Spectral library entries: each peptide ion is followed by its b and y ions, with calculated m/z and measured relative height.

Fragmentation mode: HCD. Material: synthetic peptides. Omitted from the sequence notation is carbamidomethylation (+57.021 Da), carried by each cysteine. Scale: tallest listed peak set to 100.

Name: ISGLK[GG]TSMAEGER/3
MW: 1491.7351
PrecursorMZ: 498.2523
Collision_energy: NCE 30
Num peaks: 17
175.119 18 y(1)
201.123 34 b(2)
258.145 16 b(3)
361.183 45 y(3)
371.229 10 b(4)
490.226 51 y(4)
561.263 100 y(5)
561.764 30 y(9) 2+
613.367 5 b(5)
618.306 14 y(10) 2+
646.817 11 y(11) 2+
690.333 34 y(12) 2+
692.303 45 y(6)
779.335 55 y(7)
880.383 89 y(8)
932.487 5 b(8)
1122.521 10 y(9)

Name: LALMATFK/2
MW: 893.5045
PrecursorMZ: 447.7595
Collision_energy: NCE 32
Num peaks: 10
147.113 20 y(1)
185.128 76 b(2)
294.181 51 y(2)
298.213 10 b(3)
395.229 42 y(3)
466.266 57 y(4)
597.307 76 y(5)
710.391 100 y(6)
748.406 6 b(7)
781.428 81 y(7)

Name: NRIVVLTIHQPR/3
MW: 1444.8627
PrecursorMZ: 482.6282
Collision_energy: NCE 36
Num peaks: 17
175.119 59 y(1)
269.148 48 y(4) 2+
271.151 9 b(2)
272.172 36 y(2)
376.214 4 y(6) 2+
384.235 16 b(3)
400.230 41 y(3)
482.290 16 y(8) 2+
483.304 42 b(4)
537.289 100 y(4)
582.372 82 b(5)
650.373 30 y(5)
695.456 30 b(6)
751.421 38 y(6)
796.504 26 b(7)
864.505 15 y(7)
909.588 10 b(8)

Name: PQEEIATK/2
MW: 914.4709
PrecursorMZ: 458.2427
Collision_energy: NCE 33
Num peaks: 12
147.113 100 y(1)
226.119 80 b(2)
248.160 71 y(2)
319.198 65 y(3)
355.161 40 b(3)
432.282 32 y(4)
484.204 75 b(4)
561.324 25 y(5)
597.288 22 b(5)
668.325 10 b(6)
690.367 67 y(6)
818.425 55 y(7)

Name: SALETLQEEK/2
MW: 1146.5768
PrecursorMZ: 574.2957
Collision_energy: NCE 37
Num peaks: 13
147.113 20 y(1)
159.076 83 b(2)
272.160 29 b(3)
276.155 29 y(2)
401.203 4 b(4)
405.198 33 y(3)
502.251 2 b(5)
533.257 42 y(4)
646.341 42 y(5)
747.388 100 y(6)
876.431 75 y(7)
989.515 28 y(8)
1060.552 2 y(9)

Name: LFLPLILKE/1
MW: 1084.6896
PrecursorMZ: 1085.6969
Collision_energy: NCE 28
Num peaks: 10
261.160 15 b(2)
374.244 16 b(3)
389.239 10 y(3)
471.297 25 b(4)
502.324 10 y(4)
584.381 71 b(5)
697.465 100 b(6)
712.460 85 y(6)
810.549 31 b(7)
825.544 12 y(7)

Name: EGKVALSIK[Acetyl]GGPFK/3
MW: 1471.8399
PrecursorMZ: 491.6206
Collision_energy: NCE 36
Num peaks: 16
147.113 16 y(1)
294.181 11 y(2)
315.166 4 b(3)
338.195 9 y(6) 2+
391.234 29 y(3)
394.737 3 y(7) 2+
414.235 6 b(4)
448.255 27 y(4)
485.272 11 b(5)
505.277 100 y(5)
598.356 8 b(6)
675.382 89 y(6)
685.388 13 b(7)
788.466 15 y(7)
798.472 5 b(8)
875.499 12 y(8)

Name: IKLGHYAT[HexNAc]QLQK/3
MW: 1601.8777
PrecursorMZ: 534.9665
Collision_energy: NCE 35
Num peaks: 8
147.113 100 y(1)
242.186 56 b(2)
275.171 49 y(2)
355.270 37 b(3)
388.255 40 y(3)
516.314 16 y(4)
549.351 34 b(5)
712.414 17 b(6)

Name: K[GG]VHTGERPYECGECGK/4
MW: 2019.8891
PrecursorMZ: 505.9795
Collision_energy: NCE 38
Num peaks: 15
147.113 27 y(1)
204.134 50 y(2)
364.165 89 y(3)
493.208 17 y(4)
550.229 66 y(5)
560.568 42 y(14) 3+
692.785 8 y(11) 2+
710.260 41 y(6)
721.295 56 y(12) 2+
736.341 14 b(11) 2+
771.819 100 y(13) 2+
839.302 8 y(7)
840.349 55 y(14) 2+
889.883 15 y(15) 2+
1099.418 14 y(9)

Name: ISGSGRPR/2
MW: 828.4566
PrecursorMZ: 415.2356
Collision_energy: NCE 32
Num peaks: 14
175.119 38 y(1)
201.123 16 b(2)
243.151 3 y(4) 2+
272.172 27 y(2)
286.667 3 y(5) 2+
315.178 14 y(6) 2+
358.694 77 y(7) 2+
428.273 3 y(3)
485.294 5 y(4)
558.299 9 b(6)
572.326 7 y(5)
629.348 40 y(6)
655.352 8 b(7)
716.380 100 y(7)

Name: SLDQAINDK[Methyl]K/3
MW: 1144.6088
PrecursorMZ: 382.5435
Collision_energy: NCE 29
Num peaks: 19
145.115 5 y(2) 2+
147.113 5 y(1)
201.123 33 b(2)
259.650 3 y(4) 2+
289.223 51 y(2)
316.150 5 b(3)
316.192 6 y(5) 2+
351.711 8 y(6) 2+
404.250 13 y(3)
415.740 10 y(7) 2+
444.209 4 b(4)
473.254 48 y(8) 2+
515.246 6 b(5)
518.293 82 y(4)
529.796 7 y(9) 2+
631.377 53 y(5)
702.414 100 y(6)
830.473 4 y(7)
945.500 4 y(8)

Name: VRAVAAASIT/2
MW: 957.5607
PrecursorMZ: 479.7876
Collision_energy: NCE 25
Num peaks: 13
120.066 23 y(1)
233.150 15 y(2)
284.682 2 b(6) 2+
320.200 4 b(7) 2+
363.716 21 b(8) 2+
391.219 1 y(4)
420.259 2 b(9) 2+
426.282 2 b(4)
497.319 4 b(5)
568.357 8 b(6)
639.394 23 b(7)
726.426 100 b(8)
839.510 30 b(9)

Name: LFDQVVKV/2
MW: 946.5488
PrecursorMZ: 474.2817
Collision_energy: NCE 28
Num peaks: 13
118.086 5 y(1)
246.181 45 y(2)
261.160 24 b(2)
345.250 18 y(3)
376.187 8 b(3)
417.740 4 y(7) 2+
444.318 8 y(4)
504.245 6 b(4)
572.377 13 y(5)
603.314 11 b(5)
687.404 100 y(6)
702.382 6 b(6)
834.472 55 y(7)

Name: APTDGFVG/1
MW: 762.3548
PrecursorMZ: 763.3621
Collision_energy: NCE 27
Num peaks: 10
169.097 6 b(2)
175.108 2 y(2)
270.145 5 b(3)
385.172 23 b(4)
442.193 14 b(5)
494.225 4 y(5)
589.262 93 b(6)
595.272 4 y(6)
688.330 100 b(7)
692.325 13 y(7)